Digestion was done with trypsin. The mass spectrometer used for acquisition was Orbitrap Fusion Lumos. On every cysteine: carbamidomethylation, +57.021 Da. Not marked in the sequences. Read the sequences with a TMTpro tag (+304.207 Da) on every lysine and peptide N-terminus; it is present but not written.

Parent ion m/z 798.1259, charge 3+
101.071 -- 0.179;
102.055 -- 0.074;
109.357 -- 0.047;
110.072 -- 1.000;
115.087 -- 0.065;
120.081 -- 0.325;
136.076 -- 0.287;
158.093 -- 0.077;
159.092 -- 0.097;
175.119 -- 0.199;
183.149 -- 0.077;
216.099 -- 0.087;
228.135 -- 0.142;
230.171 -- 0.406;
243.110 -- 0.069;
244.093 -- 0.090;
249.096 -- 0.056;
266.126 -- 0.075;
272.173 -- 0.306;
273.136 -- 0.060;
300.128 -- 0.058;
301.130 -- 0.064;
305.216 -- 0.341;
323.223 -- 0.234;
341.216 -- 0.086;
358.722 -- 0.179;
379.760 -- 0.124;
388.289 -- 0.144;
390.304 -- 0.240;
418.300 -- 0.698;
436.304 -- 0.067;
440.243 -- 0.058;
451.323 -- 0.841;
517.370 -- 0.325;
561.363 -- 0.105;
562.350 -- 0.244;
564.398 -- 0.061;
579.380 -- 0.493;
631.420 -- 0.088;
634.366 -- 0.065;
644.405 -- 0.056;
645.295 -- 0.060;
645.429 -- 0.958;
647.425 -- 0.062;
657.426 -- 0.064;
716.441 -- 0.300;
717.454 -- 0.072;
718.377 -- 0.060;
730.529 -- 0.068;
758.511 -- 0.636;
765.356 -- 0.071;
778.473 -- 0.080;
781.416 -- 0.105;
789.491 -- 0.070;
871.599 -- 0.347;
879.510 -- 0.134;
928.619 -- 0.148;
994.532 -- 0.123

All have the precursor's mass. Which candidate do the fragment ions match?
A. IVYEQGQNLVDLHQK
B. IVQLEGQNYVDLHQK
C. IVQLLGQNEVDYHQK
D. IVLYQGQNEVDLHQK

C, which is IVQLLGQNEVDYHQK. b and y ion matches: 6 for A, 8 for B, 12 for C and 6 for D.

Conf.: 0.99
Annotated peaks:
* 101.071 = imm(Q)
* 102.055 = imm(E)
* 110.072 = imm(H)
* 136.076 = imm(Y)
* 216.099 = int. NE-CO
* 228.135 = int. VQ
* 243.110 = int. QN
* 244.093 = int. NE
* 266.126 = int. HQ
* 273.136 = int. YH-CO
* 301.130 = int. YH
* 305.216 = tag ion
* 358.722 = y3++
* 390.304 = a1
* 418.300 = b1
* 451.323 = y1
* 517.370 = b2
* 562.350 = y2-NH3
* 579.380 = y2
* 645.429 = b3
* 716.441 = y3
* 758.511 = b4
* 871.599 = b5
* 879.510 = y4
* 928.619 = b6
* 994.532 = y5